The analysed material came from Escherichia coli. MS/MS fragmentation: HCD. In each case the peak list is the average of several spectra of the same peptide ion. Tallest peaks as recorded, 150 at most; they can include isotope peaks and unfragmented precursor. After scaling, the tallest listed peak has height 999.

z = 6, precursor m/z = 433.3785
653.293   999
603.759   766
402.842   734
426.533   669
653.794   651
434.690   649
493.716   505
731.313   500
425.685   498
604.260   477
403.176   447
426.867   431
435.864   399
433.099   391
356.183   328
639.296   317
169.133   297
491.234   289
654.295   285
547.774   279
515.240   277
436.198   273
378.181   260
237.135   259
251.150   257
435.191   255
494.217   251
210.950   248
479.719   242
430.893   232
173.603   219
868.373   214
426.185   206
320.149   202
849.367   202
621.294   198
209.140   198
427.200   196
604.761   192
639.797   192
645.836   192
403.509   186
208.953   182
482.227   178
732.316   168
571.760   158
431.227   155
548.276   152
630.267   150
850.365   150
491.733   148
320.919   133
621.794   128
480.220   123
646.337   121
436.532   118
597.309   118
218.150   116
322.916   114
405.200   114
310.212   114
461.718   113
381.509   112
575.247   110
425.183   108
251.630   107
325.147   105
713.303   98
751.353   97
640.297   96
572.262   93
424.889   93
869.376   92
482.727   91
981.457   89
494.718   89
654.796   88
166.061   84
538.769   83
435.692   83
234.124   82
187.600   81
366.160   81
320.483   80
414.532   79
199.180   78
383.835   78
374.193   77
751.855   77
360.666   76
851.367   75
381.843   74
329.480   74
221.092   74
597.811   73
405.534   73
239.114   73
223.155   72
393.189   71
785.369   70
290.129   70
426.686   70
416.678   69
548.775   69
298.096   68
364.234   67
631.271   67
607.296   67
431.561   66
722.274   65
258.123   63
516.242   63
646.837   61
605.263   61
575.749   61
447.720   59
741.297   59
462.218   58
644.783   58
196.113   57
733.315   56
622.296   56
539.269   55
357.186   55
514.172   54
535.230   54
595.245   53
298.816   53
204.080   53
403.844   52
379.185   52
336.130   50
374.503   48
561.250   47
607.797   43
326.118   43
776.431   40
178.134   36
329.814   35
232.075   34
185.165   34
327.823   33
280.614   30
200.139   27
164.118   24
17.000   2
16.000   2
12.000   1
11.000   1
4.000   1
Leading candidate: HVHQM(ox)AEHYGVPVILHTDHC(cam)AK - 99%
Mods: oxidation on M5 and carbamidomethylation on C20
Elemental formula: C113H171N35O32S2
Calculated mass: 2594.2271 Da
Explained intensity: 67%
Cleavages seen: 19 of 21
Protein's organism: Escherichia coli
Order not shown by the fragments: H1-V2, A21-K22
Matched peaks: 218.15 (y2), 378.18 (y3), 515.24 (y4), 258.12 (y4++), 630.27 (y5), 731.31 (y6), 366.16 (y6++), 868.37 (y7), 290.13 (y7+++), 981.46 (y8), 491.23 (y8++), 327.82 (y8+++), 547.77 (y9++), 597.31 (y10++), 645.84 (y11++), 430.89 (y11+++), 237.14 (b2), 374.19 (b3), 187.60 (b3++), 251.63 (b4++), 325.15 (b5++), 360.67 (b6++), 849.37 (b7), 425.18 (b7++), 493.72 (b8++), 329.48 (b8+++), 575.25 (b9++), 383.84 (b9+++), 603.76 (b10++), 402.84 (b10+++), 653.29 (b11++), 435.86 (b11+++), 751.35 (b13++), 200.14 (y2-H2O), 713.30 (y6-H2O), 425.69 (y7-H2O++), 482.23 (y8-H2O++), 538.77 (y9-H2O++), 356.18 (b3-H2O), 785.37 (b7-CH4SO), 416.68 (b7-NH3++), 595.25 (b10-NH3++), 644.78 (b11-NH3++), 209.14 (a2), 204.08 (int(C(cam)A-CO)), 221.09 (int(YG)), 223.16 (int(LH-CO)), 232.08 (int(C(cam)A)), 239.11 (int(HT)), 251.15 (int(LH)), 298.10 (int(HC(cam))), 310.21 (int(PVI)), 364.23 (int(ILH)), 514.17 (int(TDHC(cam))), 329.81 (b8+++ M+1), 357.19 (b3-H2O M+1), 379.19 (y3 M+1), 403.18 (b10+++ M+1), 403.51 (b10+++ M+2), 403.84 (b10+++ M+3), 426.19 (y7-H2O++ M+1), 426.69 (y7-H2O++ M+2), 431.23 (y11+++ M+1), 431.56 (y11+++ M+2), 436.20 (b11+++ M+1), 436.53 (b11+++ M+2), 482.73 (y8-H2O++ M+1), 491.73 (y8++ M+1), 494.22 (b8++ M+1), 494.72 (b8++ M+2), 516.24 (y4 M+1), 539.27 (y9-H2O++ M+1), 548.28 (y9++ M+1), 548.78 (y9++ M+2), 575.75 (b9++ M+1), 597.81 (y10++ M+1), 604.26 (b10++ M+1), 604.76 (b10++ M+2), 605.26 (b10++ M+3), 631.27 (y5 M+1), 646.34 (y11++ M+1), 646.84 (y11++ M+2), 653.79 (b11++ M+1), 654.30 (b11++ M+2), 654.80 (b11++ M+3), 732.32 (y6 M+1), 733.32 (y6 M+2), 751.86 (b13++ M+1), 850.37 (b7 M+1), 851.37 (b7 M+2), 869.38 (y7 M+1)